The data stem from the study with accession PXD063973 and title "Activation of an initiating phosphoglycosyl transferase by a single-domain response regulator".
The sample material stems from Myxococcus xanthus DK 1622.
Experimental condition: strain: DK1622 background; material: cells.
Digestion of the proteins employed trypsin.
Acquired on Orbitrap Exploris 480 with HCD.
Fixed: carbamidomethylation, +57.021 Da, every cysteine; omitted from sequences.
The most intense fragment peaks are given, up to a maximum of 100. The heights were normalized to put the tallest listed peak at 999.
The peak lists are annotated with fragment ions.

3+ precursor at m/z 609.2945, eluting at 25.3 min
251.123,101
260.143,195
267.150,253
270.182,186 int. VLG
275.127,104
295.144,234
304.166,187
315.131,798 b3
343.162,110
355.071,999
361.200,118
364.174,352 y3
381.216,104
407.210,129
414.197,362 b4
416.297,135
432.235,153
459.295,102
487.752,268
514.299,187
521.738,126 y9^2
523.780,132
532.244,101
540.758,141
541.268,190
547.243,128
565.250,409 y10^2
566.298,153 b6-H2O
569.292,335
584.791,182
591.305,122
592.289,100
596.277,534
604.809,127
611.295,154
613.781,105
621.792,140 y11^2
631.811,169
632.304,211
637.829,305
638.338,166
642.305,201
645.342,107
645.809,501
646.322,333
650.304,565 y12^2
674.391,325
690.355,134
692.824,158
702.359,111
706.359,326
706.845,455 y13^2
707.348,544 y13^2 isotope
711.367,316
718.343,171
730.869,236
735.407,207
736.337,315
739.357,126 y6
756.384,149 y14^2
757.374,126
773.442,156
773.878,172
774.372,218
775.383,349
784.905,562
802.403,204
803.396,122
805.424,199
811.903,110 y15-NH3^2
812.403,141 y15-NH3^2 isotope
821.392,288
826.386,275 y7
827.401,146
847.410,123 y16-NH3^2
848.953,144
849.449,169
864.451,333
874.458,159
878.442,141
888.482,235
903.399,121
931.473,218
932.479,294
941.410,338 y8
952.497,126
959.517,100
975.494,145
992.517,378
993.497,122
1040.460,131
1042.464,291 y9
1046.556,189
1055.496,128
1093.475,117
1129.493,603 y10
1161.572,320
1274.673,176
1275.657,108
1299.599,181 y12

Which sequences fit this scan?
DAQVLGLSTDSEFVHHA, high

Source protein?
Alkyl hydroperoxide reductase C (ahpC, Q1DC07), residues 69 to 85.

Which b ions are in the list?
b3 and b4.

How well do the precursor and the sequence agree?
Theoretical m/z = 609.2954, thus error = -1.4 ppm.